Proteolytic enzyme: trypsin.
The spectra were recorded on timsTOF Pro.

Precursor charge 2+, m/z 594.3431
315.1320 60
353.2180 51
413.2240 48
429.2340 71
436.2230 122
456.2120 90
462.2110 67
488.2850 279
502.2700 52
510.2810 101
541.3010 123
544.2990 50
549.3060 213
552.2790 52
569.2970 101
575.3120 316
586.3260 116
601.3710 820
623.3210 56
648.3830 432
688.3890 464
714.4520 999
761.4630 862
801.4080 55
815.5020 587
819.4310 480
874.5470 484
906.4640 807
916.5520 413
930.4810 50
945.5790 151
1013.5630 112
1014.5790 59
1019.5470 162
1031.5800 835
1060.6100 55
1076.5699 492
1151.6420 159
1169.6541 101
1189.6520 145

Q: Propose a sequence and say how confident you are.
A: GVDTTLLEALR
How sure: strong, 90%

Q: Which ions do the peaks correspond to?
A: 714.4520 (y6) | 1031.5800 (y9) | 601.3710 (y5) | 815.5020 (y7) | 916.5520 (y8) | 488.2850 (y4) | 1013.5630 (b10) | 569.2970 (b6-H2O) | 456.2120 (b5-H2O)

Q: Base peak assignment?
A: The peak at m/z 714.4520 belongs to y6, i.e. the last 6 residues (LLEALR), charge 1+.